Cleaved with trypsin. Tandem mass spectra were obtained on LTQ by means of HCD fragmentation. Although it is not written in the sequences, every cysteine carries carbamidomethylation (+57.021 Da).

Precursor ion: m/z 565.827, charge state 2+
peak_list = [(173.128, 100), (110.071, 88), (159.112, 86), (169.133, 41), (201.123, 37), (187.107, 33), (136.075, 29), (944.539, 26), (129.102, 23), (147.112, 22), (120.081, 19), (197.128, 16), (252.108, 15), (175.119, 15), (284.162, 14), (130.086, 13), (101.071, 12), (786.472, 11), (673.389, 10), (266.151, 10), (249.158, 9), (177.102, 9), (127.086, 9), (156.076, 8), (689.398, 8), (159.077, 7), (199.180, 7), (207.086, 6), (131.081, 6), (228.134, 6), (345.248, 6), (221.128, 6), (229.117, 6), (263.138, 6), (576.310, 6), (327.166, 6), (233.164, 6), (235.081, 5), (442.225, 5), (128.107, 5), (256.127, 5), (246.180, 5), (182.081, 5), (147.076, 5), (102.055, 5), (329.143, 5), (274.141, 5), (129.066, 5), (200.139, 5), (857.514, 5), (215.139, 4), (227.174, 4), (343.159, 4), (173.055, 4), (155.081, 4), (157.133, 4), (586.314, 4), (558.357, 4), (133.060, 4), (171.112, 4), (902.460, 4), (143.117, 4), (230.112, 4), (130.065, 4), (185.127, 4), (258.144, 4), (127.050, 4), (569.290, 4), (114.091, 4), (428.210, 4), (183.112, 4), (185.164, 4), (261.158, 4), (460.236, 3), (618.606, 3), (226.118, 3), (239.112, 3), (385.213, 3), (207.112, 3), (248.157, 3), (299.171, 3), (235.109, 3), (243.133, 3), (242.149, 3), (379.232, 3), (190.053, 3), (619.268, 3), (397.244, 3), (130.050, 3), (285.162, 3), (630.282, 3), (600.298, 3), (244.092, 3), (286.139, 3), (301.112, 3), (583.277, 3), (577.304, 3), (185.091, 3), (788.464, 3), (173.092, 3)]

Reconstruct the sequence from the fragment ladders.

The precursor has m/z 565.827 and charge 2+, which gives a neutral mass of 1129.639 Da.

Take water plus a proton (19.018) as the start and read the y series from the C-terminus:
y1 147.112: +128.094 = K
y2 246.180: +99.068 = V
y3 345.248: +99.068 = V
y5 558.357: +213.109 = a gap, perhaps G + R, or N + V
y6 673.389: +115.032 = D
y7 786.472: +113.083 = L/I
y8 857.514: +71.042 = A
y9 944.539: +87.025 = S
From the last y ion up to MH+: 186.11 = a gap, perhaps S + V

b series read N-terminus first; origin at a proton (1.007):
b2 187.107: +186.100 = a gap, perhaps S + V
b3 274.141: +87.034 = S

The steps fix [186.100 Da]SALD[213.109 Da]VVK, where a mass stands for residues that they leave open. I and L are not distinguished.

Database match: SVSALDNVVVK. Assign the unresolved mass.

SV accounts for the 186.100 gap (calc. 186.100).
NV accounts for the 213.109 gap (calc. 213.111).
Calculated mass 1129.634 Da; observed 1129.639 Da.

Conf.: 99%
Fragment ions:
| m/z | ion |
|---|---|
| 147.112 | y1 |
| 246.180 | y2 |
| 345.248 | y3 |
| 558.357 | y5 |
| 673.389 | y6 |
| 786.472 | y7 |
| 857.514 | y8 |
| 944.539 | y9 |
| 187.107 | b2 |
| 274.141 | b3 |
| 129.102 | y1-H2O |
| 130.086 | y1-NH3 |
| 256.127 | b3-H2O |
| 327.166 | b4-H2O |
| 159.112 | a2 |
| 258.144 | VSA internal |
| 329.143 | DNV internal |
| 343.159 | LDN internal |
| 428.210 | DNVV internal |